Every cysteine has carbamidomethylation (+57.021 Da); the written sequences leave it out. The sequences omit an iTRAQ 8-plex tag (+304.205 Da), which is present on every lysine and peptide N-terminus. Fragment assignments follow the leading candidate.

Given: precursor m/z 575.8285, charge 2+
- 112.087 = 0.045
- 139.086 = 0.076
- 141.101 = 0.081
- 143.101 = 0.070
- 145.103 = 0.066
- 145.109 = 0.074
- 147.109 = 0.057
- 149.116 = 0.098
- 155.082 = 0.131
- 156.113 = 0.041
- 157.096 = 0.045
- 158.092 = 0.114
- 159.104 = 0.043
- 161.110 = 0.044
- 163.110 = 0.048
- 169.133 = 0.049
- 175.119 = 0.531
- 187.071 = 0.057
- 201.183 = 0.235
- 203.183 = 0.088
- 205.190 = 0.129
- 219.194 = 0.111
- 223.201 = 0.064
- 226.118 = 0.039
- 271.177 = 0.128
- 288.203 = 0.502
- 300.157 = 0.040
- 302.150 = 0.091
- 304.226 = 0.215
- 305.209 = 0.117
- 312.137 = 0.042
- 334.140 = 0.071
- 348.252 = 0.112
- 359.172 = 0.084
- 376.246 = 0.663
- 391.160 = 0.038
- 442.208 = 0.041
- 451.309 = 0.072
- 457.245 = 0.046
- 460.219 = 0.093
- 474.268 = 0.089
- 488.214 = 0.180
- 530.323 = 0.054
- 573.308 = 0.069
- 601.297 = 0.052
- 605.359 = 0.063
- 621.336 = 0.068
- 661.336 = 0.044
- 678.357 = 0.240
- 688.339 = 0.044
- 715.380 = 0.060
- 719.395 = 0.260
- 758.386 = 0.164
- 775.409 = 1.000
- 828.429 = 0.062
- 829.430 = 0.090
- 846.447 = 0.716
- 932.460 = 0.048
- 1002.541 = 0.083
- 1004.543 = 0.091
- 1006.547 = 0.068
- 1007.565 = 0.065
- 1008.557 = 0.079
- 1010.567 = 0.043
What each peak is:
mz,ion
175.119,y1
288.203,y2
474.268,y4
621.336,y5
678.357,y6
775.409,y7
376.246,b1
530.323,b3
158.092,y1-NH3
271.177,y2-NH3
457.245,y4-NH3
661.336,y6-NH3
758.386,y7-NH3
348.252,a1
155.082,internal PG
187.071,internal GE
300.157,internal GEL
302.150,internal PGF
334.140,internal FGE
359.172,internal PGFG
391.160,internal GFGE
488.214,internal PGFGE
601.297,internal PGFGEL
112.087,imm(R-NH3)
Peptide: APGFGELR (secure)
Modified residues: only the fixed ones
Elemental formula: C45[13C]7H83N14[15N]O14
Monoisotopic mass: 1149.6449 Da
Error: -2.1 ppm
Explained intensity: 54%
Bonds covered: 6 of 7
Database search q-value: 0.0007
Measured neutral mass: 1149.642 Da
Residues whose order the peaks leave open: G5-E6

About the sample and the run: The sample material stems from Phaeodactylum tricornutum. Protease used: trypsin. Note that the instrument was LTQ Orbitrap Velos.